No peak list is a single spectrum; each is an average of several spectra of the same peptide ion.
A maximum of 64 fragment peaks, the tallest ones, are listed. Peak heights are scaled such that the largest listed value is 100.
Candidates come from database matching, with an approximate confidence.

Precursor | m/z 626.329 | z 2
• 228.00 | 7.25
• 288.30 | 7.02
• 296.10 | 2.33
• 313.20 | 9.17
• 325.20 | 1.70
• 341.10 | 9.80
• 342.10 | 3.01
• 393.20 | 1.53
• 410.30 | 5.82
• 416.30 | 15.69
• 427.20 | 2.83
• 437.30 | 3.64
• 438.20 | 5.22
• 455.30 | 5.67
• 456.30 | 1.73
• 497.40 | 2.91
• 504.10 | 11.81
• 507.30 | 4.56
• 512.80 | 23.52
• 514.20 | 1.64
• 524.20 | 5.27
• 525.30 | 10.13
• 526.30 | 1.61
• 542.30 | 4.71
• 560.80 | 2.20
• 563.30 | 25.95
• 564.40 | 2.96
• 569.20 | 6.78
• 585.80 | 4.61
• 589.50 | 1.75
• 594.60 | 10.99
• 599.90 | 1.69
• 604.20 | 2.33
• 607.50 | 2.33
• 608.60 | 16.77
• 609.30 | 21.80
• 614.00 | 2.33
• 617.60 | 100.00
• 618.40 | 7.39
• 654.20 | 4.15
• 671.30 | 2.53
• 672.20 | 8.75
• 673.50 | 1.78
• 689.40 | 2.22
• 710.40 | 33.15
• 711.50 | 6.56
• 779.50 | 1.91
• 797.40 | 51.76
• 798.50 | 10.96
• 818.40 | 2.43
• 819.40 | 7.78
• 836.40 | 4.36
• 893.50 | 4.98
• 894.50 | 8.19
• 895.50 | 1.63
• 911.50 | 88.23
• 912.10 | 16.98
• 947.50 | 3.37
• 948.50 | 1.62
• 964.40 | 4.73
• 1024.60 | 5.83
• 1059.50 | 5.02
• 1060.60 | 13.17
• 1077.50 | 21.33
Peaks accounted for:
- 288.30: y2
- 416.30: y3
- 563.30: y4
- 710.40: y5
- 797.40: y6
- 911.50: y7
- 1024.60: y8
- 512.80: y8^2
- 228.00: b3
- 341.10: b4
- 455.30: b5
- 542.30: b6
- 689.40: b7
- 836.40: b8
- 964.40: b9
- 1077.50: b10
- 893.50: y7-H2O
- 894.50: y7-NH3
- 437.30: b5-H2O
- 438.20: b5-NH3
- 524.20: b6-H2O
- 525.30: b6-NH3
- 671.30: b7-H2O
- 818.40: b8-H2O
- 819.40: b8-NH3
- 947.50: b9-NH3
- 1059.50: b10-H2O
- 1060.60: b10-NH3
- 313.20: a4
- 617.60: precursor-H2O^2
- 456.30: b5+i
- 526.30: b6-NH3+i
- 564.40: y4+i
- 711.50: y5+i
- 798.50: y6+i
- 895.50: y7-NH3+i
- 948.50: b9-NH3+i
What it could be:
1) GGLLNSFM[Oxidation]QLR	99%
Formula: C54H90N16O16S | Calculated monoisotopic mass: 1250.6441 Da | Intensity explained: 77% | Bond coverage: 8 of 10 | Order not shown by the fragments: G1-L3

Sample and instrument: The sample originates from Rattus norvegicus. Fragmentation was done with CID. Expect fragment mass errors of up to 0.5 m/z.